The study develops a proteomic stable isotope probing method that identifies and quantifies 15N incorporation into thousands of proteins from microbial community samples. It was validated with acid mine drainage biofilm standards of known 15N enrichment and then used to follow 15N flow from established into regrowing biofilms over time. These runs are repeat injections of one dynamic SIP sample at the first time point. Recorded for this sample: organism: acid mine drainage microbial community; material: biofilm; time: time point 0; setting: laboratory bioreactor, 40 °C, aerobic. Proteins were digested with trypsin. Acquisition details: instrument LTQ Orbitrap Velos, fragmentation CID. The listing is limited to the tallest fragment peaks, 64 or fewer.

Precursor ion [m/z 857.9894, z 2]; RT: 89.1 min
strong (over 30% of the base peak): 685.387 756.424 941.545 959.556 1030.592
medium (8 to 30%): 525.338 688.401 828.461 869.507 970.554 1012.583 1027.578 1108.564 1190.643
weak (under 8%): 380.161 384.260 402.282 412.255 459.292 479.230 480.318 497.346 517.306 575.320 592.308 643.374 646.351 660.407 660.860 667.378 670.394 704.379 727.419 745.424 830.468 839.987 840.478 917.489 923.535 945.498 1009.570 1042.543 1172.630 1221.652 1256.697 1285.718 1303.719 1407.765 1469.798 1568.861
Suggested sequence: GGLAILYGTLAPEGGVVK
Certainty: almost certain, 99%
Mods: none; Monoisotopic mass: 1713.9665 Da; Intensity explained: 91%; Stretches of unproven order: G1-I5, P12-E13, G14-V16
Peaks accounted for:
mz,ion
384.260,y4-H2O
412.255,b5
459.292,y5
497.346,a6
525.338,b6
660.407,a7
667.378,y7-H2O
670.394,b7-H2O
685.387,y7
688.401,b7
727.419,b8-H2O
745.424,b8
756.424,y8
828.461,b9-H2O
869.507,y9
941.545,b10-H2O
959.556,b10
970.554,y10
1009.570,y11-H2O
1012.583,b11-H2O
1027.578,y11
1030.592,b11
1172.630,y12-H2O
1190.643,y12
1256.697,b13
1285.718,y13-H2O
1303.719,y13
1469.798,b16
1568.861,b17